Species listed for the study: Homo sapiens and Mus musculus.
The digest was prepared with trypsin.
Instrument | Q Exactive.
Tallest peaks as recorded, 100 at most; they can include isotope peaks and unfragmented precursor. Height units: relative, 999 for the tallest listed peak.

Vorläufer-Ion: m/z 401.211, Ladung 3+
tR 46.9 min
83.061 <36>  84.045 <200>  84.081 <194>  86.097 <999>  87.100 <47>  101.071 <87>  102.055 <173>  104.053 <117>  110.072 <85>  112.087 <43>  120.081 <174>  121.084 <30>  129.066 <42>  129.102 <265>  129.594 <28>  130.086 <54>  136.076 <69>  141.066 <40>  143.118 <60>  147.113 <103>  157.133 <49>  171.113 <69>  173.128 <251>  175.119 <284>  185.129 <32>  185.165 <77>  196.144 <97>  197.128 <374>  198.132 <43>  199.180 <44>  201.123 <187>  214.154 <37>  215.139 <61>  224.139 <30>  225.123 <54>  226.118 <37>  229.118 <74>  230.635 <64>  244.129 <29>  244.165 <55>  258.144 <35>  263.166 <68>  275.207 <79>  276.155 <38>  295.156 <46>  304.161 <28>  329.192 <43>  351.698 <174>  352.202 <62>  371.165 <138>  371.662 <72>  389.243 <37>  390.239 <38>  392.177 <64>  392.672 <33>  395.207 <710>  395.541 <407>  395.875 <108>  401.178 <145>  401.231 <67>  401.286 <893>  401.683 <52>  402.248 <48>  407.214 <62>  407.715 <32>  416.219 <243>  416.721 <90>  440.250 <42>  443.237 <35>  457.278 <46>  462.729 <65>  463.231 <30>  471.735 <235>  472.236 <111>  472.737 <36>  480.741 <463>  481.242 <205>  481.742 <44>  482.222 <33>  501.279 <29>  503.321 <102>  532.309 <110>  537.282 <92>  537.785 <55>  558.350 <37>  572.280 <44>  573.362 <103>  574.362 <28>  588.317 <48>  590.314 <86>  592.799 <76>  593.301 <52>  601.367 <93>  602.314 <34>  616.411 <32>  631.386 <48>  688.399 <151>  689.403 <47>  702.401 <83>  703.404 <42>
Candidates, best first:
1. QLEELERER (0.99)
Elemental formula: C49H84N16O19
Monoisotopic mass: 1200.6099 Da
Share of listed intensity explained: 47%
Measured neutral mass: 1200.611 Da
Order not shown by the fragments: none
Fragment matches: 175.119 [y1] | 304.161 [y2] | 230.635 [y3++] | 295.156 [y4++] | 351.698 [y5++] | 416.219 [y6++] | 480.741 [y7++] | 537.282 [y8++] | 443.237 [y3-NH3] | 572.280 [y4-NH3] | 407.214 [y6-H2O++] | 471.735 [y7-H2O++] | 224.139 [b2-H2O] | 225.123 [b2-NH3] | 482.222 [b4-H2O] | 101.071 [a1] | 214.154 [a2] | 395.207 [prec-H2O+++] | 84.045 [imm. E-H2O] | 86.097 [imm. L/I] | 102.055 [imm. E] | 112.087 [imm. R-NH3] | 87.100 [imm. L/I 13C] | 352.202 [y5++ 13C] | 395.541 [prec-H2O+++ 13C] | 395.875 [prec-H2O+++ 13C2] | 407.715 [y6-H2O++ 13C] | 416.721 [y6++ 13C] | 472.236 [y7-H2O++ 13C] | 472.737 [y7-H2O++ 13C2] | 481.242 [y7++ 13C] | 481.742 [y7++ 13C2] | 537.785 [y8++ 13C]